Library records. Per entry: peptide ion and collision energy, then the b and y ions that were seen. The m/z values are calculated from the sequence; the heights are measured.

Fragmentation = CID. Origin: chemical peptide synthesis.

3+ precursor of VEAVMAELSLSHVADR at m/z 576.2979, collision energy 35
<pre>
175.119 12 "y1",
181.095 1 "y3 2+",
229.118 419 "b2",
290.146 6 "y2",
299.159 18 "y5 2+",
300.155 223 "b3",
342.675 20 "y6 2+",
361.183 22 "y3",
399.217 185 "y7 2+",
399.224 185 "b4",
442.733 67 "y8 2+",
460.251 27 "y4",
499.275 82 "y9 2+",
530.264 72 "b5",
563.796 93 "y10 2+",
597.310 29 "y5",
599.315 554 "y11 2+",
601.301 33 "b6",
634.321 9 "b12 2+",
664.835 999 "y12 2+",
684.342 47 "y6",
719.374 5 "b14 2+",
730.344 18 "b7",
797.426 21 "y7",
814.409 333 "y15 2+",
843.428 22 "b8",
884.458 24 "y8",
930.460 14 "b9",
997.543 9 "y9",
1043.544 3 "b10",
1126.585 4 "y10",
1130.576 4 "b11",
1197.622 3 "y11",
1267.635 1 "b12",
1328.663 1 "y12"
</pre>

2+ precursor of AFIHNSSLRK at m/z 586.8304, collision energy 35
<pre>
219.113 145 "b2",
292.153 3 "b5 2+",
303.214 36 "y2",
332.197 32 "b3",
335.669 1 "b6 2+",
352.706 23 "y6 2+",
379.185 2 "b7 2+",
416.298 48 "y3",
421.236 999 "y7 2+",
469.256 402 "b4",
477.778 869 "y8 2+",
503.330 101 "y4",
513.778 636 "b9 2+",
551.312 128 "y9 2+",
583.299 3 "b5",
590.362 52 "y5",
670.331 63 "b6",
704.405 880 "y6",
757.363 23 "b7",
841.464 722 "y7",
870.447 45 "b8",
954.548 132 "y8",
1026.548 57 "b9",
1101.616 1 "y9"
</pre>

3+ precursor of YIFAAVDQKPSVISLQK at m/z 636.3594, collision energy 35
<pre>
238.147 1 "y4 2+",
275.171 1 "y2",
277.155 81 "b2",
344.224 2 "y6 2+",
388.255 2 "y3",
424.223 22 "b3",
436.266 43 "y8 2+",
475.287 13 "y4",
495.260 24 "b4",
500.314 14 "y9 2+",
518.777 4 "b9 2+",
564.343 30 "y10 2+",
566.297 40 "b5",
567.303 16 "b10 2+",
588.372 24 "y5",
610.819 4 "b11 2+",
621.856 94 "y11 2+",
660.353 4 "b12 2+",
665.366 43 "b6",
671.390 114 "y12 2+",
687.440 9 "y6",
706.909 136 "y13 2+",
716.895 5 "b13 2+",
742.428 126 "y14 2+",
760.411 9 "b14 2+",
774.472 7 "y7",
780.393 12 "b7",
815.962 999 "y15 2+",
816.953 280 "b15 2+",
871.525 37 "y8",
872.504 40 "y16 2+",
880.983 9 "b16 2+",
908.451 7 "b8",
999.620 1 "y9",
1036.546 19 "b9",
1127.678 4 "y10",
1242.705 1 "y11",
1319.699 1 "b12",
1519.816 1 "b14"
</pre>

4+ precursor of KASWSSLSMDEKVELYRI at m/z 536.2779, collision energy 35
<pre>
200.139 7 "b2",
226.137 6 "y3 2+",
237.129 4 "b4 2+",
282.679 13 "y4 2+",
287.171 4 "b3",
288.203 15 "y2",
307.524 2 "y7 3+",
324.161 7 "b6 2+",
347.200 17 "y5 2+",
380.703 42 "b7 2+",
396.734 13 "y6 2+",
424.219 154 "b8 2+",
451.266 94 "y3",
460.782 17 "y7 2+",
461.571 474 "y11 3+",
473.251 45 "b4",
483.906 37 "b13 3+",
489.739 38 "b9 2+",
499.266 142 "y12 3+",
525.303 98 "y8 2+",
547.253 29 "b10 2+",
557.287 24 "y14 3+",
560.283 36 "b5",
564.350 117 "y4",
564.615 117 "b15 3+",
618.970 16 "b16 3+",
619.313 16 "y15 3+",
647.315 155 "b6",
648.324 497 "y16 3+",
648.337 497 "y10 2+",
671.003 73 "b17 3+",
672.003 52 "y17 3+",
675.822 64 "b12 2+",
691.853 999 "y11 2+",
693.393 239 "y5",
725.356 91 "b13 2+",
748.395 82 "y12 2+",
760.399 145 "b7",
789.877 102 "b14 2+",
791.911 36 "y13 2+",
792.461 36 "y6",
835.427 3 "y14 2+",
846.419 13 "b15 2+",
847.431 50 "b8",
920.556 3 "y7",
928.467 1 "y15 2+",
978.471 3 "b9",
1007.501 1 "y17 2+",
1049.599 1 "y8",
1093.498 1 "b10",
1222.541 1 "b11",
1295.666 1 "y10",
1350.636 1 "b12"
</pre>

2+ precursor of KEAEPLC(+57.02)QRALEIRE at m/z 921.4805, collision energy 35
<pre>
258.145 4 "b2",
304.162 19 "y2",
329.182 2 "b3",
417.246 320 "y3",
443.759 2 "y7 2+",
458.225 39 "b4",
507.788 12 "y8 2+",
546.288 21 "y4",
555.277 5 "b5",
587.803 13 "y9 2+",
592.298 2 "b10 2+",
644.346 6 "y10 2+",
648.840 5 "b11 2+",
659.372 48 "y5",
668.361 13 "b6",
692.872 885 "y11 2+",
713.361 21 "b12 2+",
730.409 98 "y6",
757.393 49 "y12 2+",
769.903 23 "b13 2+",
792.912 838 "y13 2+",
828.392 23 "b7",
847.954 413 "b14 2+",
857.433 999 "y14 2+",
886.510 17 "y7",
956.451 13 "b8",
1014.569 9 "y8",
1112.552 55 "b9",
1174.600 20 "y9",
1183.589 14 "b10",
1287.684 3 "y10",
1296.673 29 "b11",
1384.737 33 "y11",
1425.715 465 "b12",
1513.779 3 "y12",
1538.800 22 "b13",
1584.816 3 "y13",
1694.901 1 "b14"
</pre>

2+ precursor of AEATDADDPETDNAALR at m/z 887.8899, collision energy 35
<pre>
272.124 9 "b3",
288.203 32 "y2",
359.240 58 "y3",
373.172 26 "b4",
430.277 34 "y4",
445.222 2 "y8 2+",
488.199 47 "b5",
493.749 8 "y9 2+",
544.320 90 "y5",
551.262 2 "y10 2+",
559.236 52 "b6",
644.294 8 "y12 2+",
659.347 90 "y6",
674.263 110 "b7",
701.808 11 "y13 2+",
752.332 105 "y14 2+",
760.395 122 "y7",
787.850 136 "y15 2+",
789.290 359 "b8",
852.371 10 "y16 2+",
889.437 2 "y8",
986.490 999 "y9",
1015.385 48 "b10",
1101.517 339 "y10",
1116.433 34 "b11",
1216.544 282 "y11",
1231.460 37 "b12",
1287.581 160 "y12",
1345.503 15 "b13",
1402.608 105 "y13",
1416.540 36 "b14",
1487.577 27 "b15",
1503.656 20 "y14",
1574.693 9 "y15",
1600.661 41 "b16"
</pre>

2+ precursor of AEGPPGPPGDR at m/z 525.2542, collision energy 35
<pre>
175.119 16 "y1",
201.087 31 "b2",
258.108 11 "b3",
271.140 3 "y5 2+",
290.146 3 "y2",
299.651 2 "y6 2+",
347.167 16 "y3",
348.177 38 "y7 2+",
355.161 27 "b4",
396.704 526 "y8 2+",
425.214 999 "y9 2+",
444.220 28 "y4",
452.214 30 "b5",
489.736 23 "y10 2+",
509.235 75 "b6",
541.273 145 "y5",
598.294 76 "y6",
606.288 15 "b7",
695.347 250 "y7",
703.341 9 "b8",
760.362 4 "b9",
792.400 25 "y8",
849.421 130 "y9",
875.389 24 "b10",
978.464 1 "y10"
</pre>

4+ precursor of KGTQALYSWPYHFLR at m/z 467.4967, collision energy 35
<pre>
175.119 25 "y1",
186.124 6 "b2",
208.119 7 "b4 2+",
218.139 2 "y3 2+",
243.637 34 "b5 2+",
245.803 5 "y5 3+",
278.154 11 "y6 3+",
286.669 67 "y4 2+",
287.171 13 "b3",
288.203 19 "y2",
300.179 131 "b6 2+",
340.180 18 "y7 3+",
368.200 24 "y5 2+",
369.191 41 "y8 3+",
381.711 64 "b7 2+",
415.230 41 "b4",
416.727 110 "y6 2+",
423.545 248 "y9 3+",
425.227 36 "b8 2+",
435.271 87 "y3",
461.240 14 "y10 3+",
478.238 4 "b12 3+",
486.267 291 "b5",
509.767 102 "y7 2+",
518.267 28 "b9 2+",
527.261 15 "b13 3+",
527.605 15 "y12 3+",
553.283 407 "y8 2+",
561.288 10 "y13 3+",
572.330 12 "y4",
580.295 65 "y14 3+",
599.351 136 "b6",
634.814 999 "y9 2+",
648.325 4 "b11 2+",
691.356 71 "y10 2+",
726.875 8 "y11 2+",
735.394 5 "y5",
762.414 21 "b7",
790.388 1 "b13 2+",
832.446 11 "y6",
841.428 1 "y13 2+",
849.446 2 "b8",
1018.526 1 "y7",
1035.526 1 "b9"
</pre>